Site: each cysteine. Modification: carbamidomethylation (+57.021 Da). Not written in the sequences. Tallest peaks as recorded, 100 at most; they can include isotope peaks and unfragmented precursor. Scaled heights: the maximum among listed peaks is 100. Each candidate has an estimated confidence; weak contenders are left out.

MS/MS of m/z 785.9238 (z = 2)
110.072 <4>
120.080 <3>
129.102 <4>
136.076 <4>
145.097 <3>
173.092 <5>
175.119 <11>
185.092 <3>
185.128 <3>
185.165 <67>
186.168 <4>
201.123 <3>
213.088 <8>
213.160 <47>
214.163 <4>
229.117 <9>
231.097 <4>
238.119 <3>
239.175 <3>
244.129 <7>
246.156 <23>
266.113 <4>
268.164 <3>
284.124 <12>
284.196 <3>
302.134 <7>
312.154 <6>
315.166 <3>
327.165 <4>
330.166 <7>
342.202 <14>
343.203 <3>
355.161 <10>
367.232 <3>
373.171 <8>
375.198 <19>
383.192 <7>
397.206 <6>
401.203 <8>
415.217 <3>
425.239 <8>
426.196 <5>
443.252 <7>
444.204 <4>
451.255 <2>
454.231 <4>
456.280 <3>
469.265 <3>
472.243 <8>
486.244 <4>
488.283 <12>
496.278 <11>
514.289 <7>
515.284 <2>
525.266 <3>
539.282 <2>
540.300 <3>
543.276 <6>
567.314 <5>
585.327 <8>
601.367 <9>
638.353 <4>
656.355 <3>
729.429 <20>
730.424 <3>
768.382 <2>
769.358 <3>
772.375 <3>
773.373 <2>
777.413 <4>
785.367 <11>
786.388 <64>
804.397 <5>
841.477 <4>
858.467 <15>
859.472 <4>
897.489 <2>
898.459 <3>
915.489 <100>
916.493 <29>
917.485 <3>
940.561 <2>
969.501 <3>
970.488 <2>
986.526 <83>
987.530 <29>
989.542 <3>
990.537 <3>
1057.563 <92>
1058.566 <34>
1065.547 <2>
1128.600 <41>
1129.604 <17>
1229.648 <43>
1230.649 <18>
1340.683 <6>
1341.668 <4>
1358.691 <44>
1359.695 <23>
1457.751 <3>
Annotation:
* 145.097 = TA-CO internal
* 173.092 = TA internal
* 175.119 = y1
* 185.165 = a2
* 186.168 = a2 13C
* 201.123 = VE-CO internal
* 213.088 = ET-H2O internal
* 213.160 = b2
* 214.163 = b2 13C
* 229.117 = VE internal
* 231.097 = ET internal
* 244.129 = TAA internal
* 246.156 = y2
* 284.124 = ETA-H2O internal
* 302.134 = ETA internal
* 312.154 = VET-H2O internal
* 315.166 = TAAA internal
* 330.166 = VET internal
* 342.202 = b3
* 343.203 = b3 13C
* 373.171 = ETAA internal
* 375.198 = y3
* 401.203 = VETA internal
* 425.239 = b4-H2O
* 443.252 = b4
* 488.283 = y4
* 496.278 = b5-H2O
* 514.289 = b5
* 567.314 = b6-H2O
* 585.327 = b6
* 601.367 = y5
* 638.353 = b7-H2O
* 656.355 = b7
* 729.429 = y6
* 777.413 = parent-NH3^2+
* 858.467 = y7
* 859.472 = y7 13C
* 898.459 = y8-NH3
* 915.489 = y8
* 916.493 = y8 13C
* 969.501 = y9-NH3
* 970.488 = b10
* 986.526 = y9
* 987.530 = y9 13C
* 1057.563 = y10
* 1058.566 = y10 13C
* 1065.547 = b11-H2O
* 1128.600 = y11
* 1129.604 = y11 13C
* 1229.648 = y12
* 1230.649 = y12 13C
* 1340.683 = y13-H2O
* 1341.668 = y13-NH3
* 1358.691 = y13
* 1359.695 = y13 13C
* 1457.751 = y14
Peptide candidates:
- IVETAAAGEQLLEAR	very high
Modified residues: none
Chemical formula: C67H115N19O24
Theoretical neutral mass: 1569.8362 Da
Precursor error: -2.0 ppm
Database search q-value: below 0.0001
Residues whose order the peaks leave open: none

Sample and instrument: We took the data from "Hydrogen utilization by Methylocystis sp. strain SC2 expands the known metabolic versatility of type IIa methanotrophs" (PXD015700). The material is from Methylocystis hydrogenophila. Protease: trypsin. Instrument used: Q Exactive.